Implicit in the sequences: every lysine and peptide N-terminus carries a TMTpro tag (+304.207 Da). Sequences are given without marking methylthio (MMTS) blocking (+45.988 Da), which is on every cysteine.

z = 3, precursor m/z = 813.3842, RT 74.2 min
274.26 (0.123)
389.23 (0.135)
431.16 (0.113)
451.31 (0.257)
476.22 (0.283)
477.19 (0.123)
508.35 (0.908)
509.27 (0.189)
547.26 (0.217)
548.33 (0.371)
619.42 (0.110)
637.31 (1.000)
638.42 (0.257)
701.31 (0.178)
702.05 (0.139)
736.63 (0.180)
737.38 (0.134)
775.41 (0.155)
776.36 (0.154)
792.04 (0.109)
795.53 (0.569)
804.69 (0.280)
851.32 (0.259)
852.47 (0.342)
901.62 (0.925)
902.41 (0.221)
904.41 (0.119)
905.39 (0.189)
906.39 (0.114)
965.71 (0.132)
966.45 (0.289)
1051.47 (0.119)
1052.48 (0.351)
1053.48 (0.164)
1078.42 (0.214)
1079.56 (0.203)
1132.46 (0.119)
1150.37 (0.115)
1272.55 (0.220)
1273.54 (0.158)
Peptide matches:
  VDENFDCVEADDVEGK, probability 90%
Mods: only the fixed ones
Monoisotopic mass: 2437.1274 Da
Intensity explained: 49%
Backbone bonds with an ion: 7 of 15
Source protein: Histone acetyltransferase type B catalytic subunit (HAT1, O14929)
Location: 95-110
Species: Homo sapiens
Measured neutral mass: 2437.131 Da
Order not shown by the fragments: V1-V8, D12-V13
Matched peaks: 637.31 [y3], 901.62 [b13 2+], 508.35 [y2], 966.45 [y6], 851.32 [y5], 638.42 [y3 isotope], 451.31 [y1], 1272.55 [b8], 509.27 [y2 isotope], 736.63 [y4 or b10 2+], 701.31 [b9 2+], 1273.54 [b8 isotope], 965.71 [b14 2+], 619.42 [y3-H2O]

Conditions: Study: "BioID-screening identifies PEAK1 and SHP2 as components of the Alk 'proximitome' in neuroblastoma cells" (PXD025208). The sample material stems from Homo sapiens. Recorded for this sample: strain: neuroblastoma cell line expressing inducible ALK-BirA*; material: cells; extract: streptavidin pull-down of biotinylated proteins. Protease: trypsin. Instrument = Orbitrap Fusion Lumos; fragmentation = CID. Fragment masses are of low resolution, good to about 0.5 m/z.